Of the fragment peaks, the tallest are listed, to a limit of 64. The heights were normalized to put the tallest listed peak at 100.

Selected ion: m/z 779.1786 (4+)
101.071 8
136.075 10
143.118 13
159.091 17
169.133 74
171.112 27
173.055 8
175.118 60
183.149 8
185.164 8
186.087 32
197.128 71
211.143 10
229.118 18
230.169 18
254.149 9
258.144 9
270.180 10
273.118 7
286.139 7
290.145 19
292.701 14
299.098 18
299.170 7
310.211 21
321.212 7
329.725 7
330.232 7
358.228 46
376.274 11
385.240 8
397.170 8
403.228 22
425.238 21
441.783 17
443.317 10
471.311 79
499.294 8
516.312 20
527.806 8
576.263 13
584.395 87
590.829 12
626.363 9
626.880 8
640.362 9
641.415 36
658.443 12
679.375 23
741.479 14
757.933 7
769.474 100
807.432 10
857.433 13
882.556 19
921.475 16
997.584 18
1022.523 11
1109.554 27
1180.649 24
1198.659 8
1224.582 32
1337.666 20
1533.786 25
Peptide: [TMT6plex]-QILGQLDGGSVAVLPVIDSTNQYLLDR - 0.99
Modifications: a TMT 6/10/11-plex tag on the N-terminus
Molecular formula: C135[13C]4H230N35[15N]O44
Theoretical neutral mass: 3112.6971 Da
Share of listed intensity explained: 83%
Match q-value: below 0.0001
Protein: Bifunctional ligase/repressor BirA (birA, P06709)
Position in protein: 71-97
Protein's organism: Escherichia coli
Residues whose order the peaks leave open: G8-S10, V11-L14, P15-V16
Assigned peaks: 175.12 (y(1)); 290.15 (y(2)); 403.23 (y(3)); 516.31 (y(4)); 679.38 (y(5)); 807.43 (y(6)); 921.48 (y(7)); 1022.52 (y(8)); 1109.55 (y(9)); 1224.58 (y(10)); 1337.67 (y(11)); 1533.79 (y(13)); 358.23 (b(1)); 471.31 (b(2)); 584.40 (b(3)); 641.42 (b(4)); 769.47 (b(5)); 882.56 (b(6)); 997.58 (b(7)); 1198.66 (b(10)); 273.12 (y(2)-NH3); 1180.65 (b(10)-H2O); 330.23 (a(1)); 443.32 (a(2)); 741.48 (a(5)); 143.12 (int LG-CO); 169.13 (int PV-CO); 171.11 (int LG); 173.06 (int DG); 183.15 (int LP-CO); 186.09 (int GQ); 197.13 (int PV); 211.14 (int LP); 229.12 (int LD); 258.14 (int SVA); 270.18 (int VAV); 286.14 (int LDG); 299.17 (int LGQ); 310.21 (int VLP); 425.24 (int PVID); 101.07 (Imm-Q); 136.08 (Imm-Y); 230.17 (cleaved tag)

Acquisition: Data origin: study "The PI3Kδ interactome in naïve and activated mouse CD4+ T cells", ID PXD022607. The origin of the sample is Mus musculus. Sample details: material: CD4+ T cell blasts; extract: streptavidin affinity purification; mixed: p110δ-AviTag vs control pull-down, unstimulated vs TCR-stimulated. The digestion used trypsin. Fragment spectra were generated by HCD and measured on Q Exactive Plus.